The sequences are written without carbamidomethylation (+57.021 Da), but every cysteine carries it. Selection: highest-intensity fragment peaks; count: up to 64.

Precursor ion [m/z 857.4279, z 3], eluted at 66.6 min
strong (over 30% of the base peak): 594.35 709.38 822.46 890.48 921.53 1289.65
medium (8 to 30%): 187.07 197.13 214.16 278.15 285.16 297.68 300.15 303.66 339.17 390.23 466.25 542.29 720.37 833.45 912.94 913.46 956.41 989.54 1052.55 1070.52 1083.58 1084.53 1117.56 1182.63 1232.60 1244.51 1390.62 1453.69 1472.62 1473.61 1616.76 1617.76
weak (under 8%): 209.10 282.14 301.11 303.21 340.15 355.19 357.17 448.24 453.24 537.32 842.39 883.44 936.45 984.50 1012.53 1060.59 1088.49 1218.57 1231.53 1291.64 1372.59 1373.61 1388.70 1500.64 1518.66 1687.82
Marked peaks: 187.07 is b2+ | 209.10 is internal HA | 282.14 is b3-H2O+ | 297.68 is y5++ | 300.15 is b3+ | 301.11 is internal GDQ | 303.21 is y2+ | 355.19 is y6++ | 448.24 is internal GPHR | 453.24 is internal TTIH | 537.32 is y4+ | 594.35 is y5+ | 709.38 is y6+ | 822.46 is y7+ | 883.44 is b8+ | 912.94 is y16++ | 921.53 is y8+ | 936.45 is b9-H2O+ | 1052.55 is y9+ | 1070.52 is y19++ | 1218.57 is b11+ | 1390.62 is b13+ | 1453.69 is y13+ | 1518.66 is b14+ | 1616.76 is y14+ | 1617.76 is y14+ isotope | 1687.82 is y15+
Sequences that fit:
  EGLMTTIHAYTGDQMVLDGPHRK	probable
PTMs: none | Elemental formula: C110H176N32O35S2 | Calculated mass: 2569.2417 Da | Source protein: Glyceraldehyde-3-phosphate dehydrogenase (gapC, Q8DVV3) | Protein positions: 173-195 | Precursor neutral mass: 2569.262 Da

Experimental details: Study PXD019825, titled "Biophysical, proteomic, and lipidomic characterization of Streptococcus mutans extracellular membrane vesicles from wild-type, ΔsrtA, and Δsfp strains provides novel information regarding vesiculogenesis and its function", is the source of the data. Sample source (organism): Streptococcus mutans serotype C. The sample: material: cytoplasmic membrane; medium: Terleckyj defined medium; genotype: wild type. The enzyme used for digestion was trypsin. Measured on Q Exactive HF.